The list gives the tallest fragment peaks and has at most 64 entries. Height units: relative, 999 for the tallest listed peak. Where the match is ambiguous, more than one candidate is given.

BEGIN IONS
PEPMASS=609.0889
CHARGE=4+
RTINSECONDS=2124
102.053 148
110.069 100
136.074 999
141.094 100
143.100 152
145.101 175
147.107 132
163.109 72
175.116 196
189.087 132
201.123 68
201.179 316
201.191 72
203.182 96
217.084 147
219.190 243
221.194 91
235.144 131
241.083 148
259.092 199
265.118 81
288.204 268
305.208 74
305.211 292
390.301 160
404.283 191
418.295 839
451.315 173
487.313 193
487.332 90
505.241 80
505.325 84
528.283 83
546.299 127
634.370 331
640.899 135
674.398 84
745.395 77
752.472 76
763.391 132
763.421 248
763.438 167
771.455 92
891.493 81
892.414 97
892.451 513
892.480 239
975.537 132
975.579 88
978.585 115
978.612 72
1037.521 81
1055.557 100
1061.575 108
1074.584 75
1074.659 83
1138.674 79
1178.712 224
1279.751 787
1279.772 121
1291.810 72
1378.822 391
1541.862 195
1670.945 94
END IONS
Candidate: (itraq8)-ISEEEYVTSIK(itraq8)EEIR [99%]
Modifications: an iTRAQ 8-plex tag on the N-terminus and an iTRAQ 8-plex tag on K11; Elemental formula: C93[13C]14H177N25[15N]2O36; Theoretical neutral mass: 2432.3260 Da; Precursor mass error: +0.2 ppm; Explained intensity: 63%; Backbone bonds with an ion: 11 of 14; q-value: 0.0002; Neutral mass: 2432.326 Da
What each peak is:
102.053,immonium E
136.074,immonium Y
175.116,y1
189.087,int. TS
201.123,int. VT
217.084,int. SE
241.083,int. EE-H2O
259.092,int. EE
288.204,y2
305.211,intact tag
390.301,a1
418.295,b1
487.313,b2-H2O
505.325,b2
528.283,y4-H2O
634.370,b3
745.395,b4-H2O
763.421,b4
771.455,y10++
891.493,y12-H2O++
892.451,b5
978.585,y5
1037.521,b6-H2O
1074.659,y6-NH3
1178.712,y7
1279.751,y8
1378.822,y9
1541.862,y10
1670.945,y11

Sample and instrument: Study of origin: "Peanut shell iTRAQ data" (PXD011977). The biological material was derived from Arachis hypogaea. Experimental condition: run type: fraction series; material: shell; extract: high-pH reversed-phase peptide fraction; itraq channels: mixed treatment conditions. Proteolysis: trypsin. Acquired on TripleTOF 5600.